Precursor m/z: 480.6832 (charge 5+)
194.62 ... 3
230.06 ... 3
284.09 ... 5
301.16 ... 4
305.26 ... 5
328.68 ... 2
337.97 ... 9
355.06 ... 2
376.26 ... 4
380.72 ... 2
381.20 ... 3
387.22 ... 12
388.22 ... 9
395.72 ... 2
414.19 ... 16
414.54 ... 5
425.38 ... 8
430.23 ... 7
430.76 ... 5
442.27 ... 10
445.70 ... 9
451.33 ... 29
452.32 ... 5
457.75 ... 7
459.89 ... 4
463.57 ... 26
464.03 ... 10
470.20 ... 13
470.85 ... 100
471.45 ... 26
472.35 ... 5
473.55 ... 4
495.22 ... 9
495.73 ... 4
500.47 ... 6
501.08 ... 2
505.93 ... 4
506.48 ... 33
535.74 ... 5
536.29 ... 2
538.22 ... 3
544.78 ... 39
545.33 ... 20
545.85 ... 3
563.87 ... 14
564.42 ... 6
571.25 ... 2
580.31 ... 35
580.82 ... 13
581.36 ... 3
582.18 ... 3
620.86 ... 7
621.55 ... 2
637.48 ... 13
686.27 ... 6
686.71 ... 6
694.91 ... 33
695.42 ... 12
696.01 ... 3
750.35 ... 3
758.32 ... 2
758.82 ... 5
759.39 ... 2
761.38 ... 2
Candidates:
1. [+304.2071]-HTIFGEVANDAGK[+304.2071]K[+304.2071]: secure
Mods: a TMTpro tag on the N-terminus, a TMTpro tag on K13 and a TMTpro tag on K14
Molecular formula: C89[13C]21H178N22[15N]6O30
Calculated monoisotopic mass: 2398.3790 Da
Error: +0.2 ppm
Share of listed intensity explained: 51%
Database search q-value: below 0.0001
Protein match: Peptidyl-prolyl cis-trans isomerase (KY5_4089, A0A291QC88)
Protein positions: 131-144
Measured neutral mass: 2398.380 Da
Fragment assignments:
194.62 ... 3 = none
230.06 ... 3 = none
284.09 ... 5 = none
301.16 ... 4 = none
305.26 ... 5 = none
328.68 ... 2 = none
337.97 ... 9 = none
355.06 ... 2 = none
376.26 ... 4 = none
380.72 ... 2 = none
381.20 ... 3 = none
387.22 ... 12 = none
388.22 ... 9 = none
395.72 ... 2 = none
414.19 ... 16 = a1+
414.54 ... 5 = none
425.38 ... 8 = none
430.23 ... 7 = none
430.76 ... 5 = none
442.27 ... 10 = b1+
445.70 ... 9 = none
451.33 ... 29 = y1+
452.32 ... 5 = y1+ isotope
457.75 ... 7 = none
459.89 ... 4 = none
463.57 ... 26 = none
464.03 ... 10 = none
470.20 ... 13 = none
470.85 ... 100 = y3++
471.45 ... 26 = none
472.35 ... 5 = none
473.55 ... 4 = none
495.22 ... 9 = b6++
495.73 ... 4 = none
500.47 ... 6 = none
501.08 ... 2 = none
505.93 ... 4 = none
506.48 ... 33 = y4++
535.74 ... 5 = none
536.29 ... 2 = none
538.22 ... 3 = none
544.78 ... 39 = b7++
545.33 ... 20 = none
545.85 ... 3 = none
563.87 ... 14 = y5++
564.42 ... 6 = none
571.25 ... 2 = none
580.31 ... 35 = b8++
580.82 ... 13 = none
581.36 ... 3 = none
582.18 ... 3 = none
620.86 ... 7 = none
621.55 ... 2 = none
637.48 ... 13 = b9++
686.27 ... 6 = none
686.71 ... 6 = none
694.91 ... 33 = b10++
695.42 ... 12 = none
696.01 ... 3 = none
750.35 ... 3 = none
758.32 ... 2 = none
758.82 ... 5 = none
759.39 ... 2 = none
761.38 ... 2 = none

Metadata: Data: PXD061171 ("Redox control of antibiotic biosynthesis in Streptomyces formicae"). The biological material was derived from Streptomyces formicae. Experimental condition: material: whole-cell biomass; medium: SFM agar; time: 5 days growth. The sample was digested using trypsin. Peptides were fragmented with CID and the spectra were recorded on Orbitrap Eclipse. The fragment scans are low resolution (about ±0.5 m/z).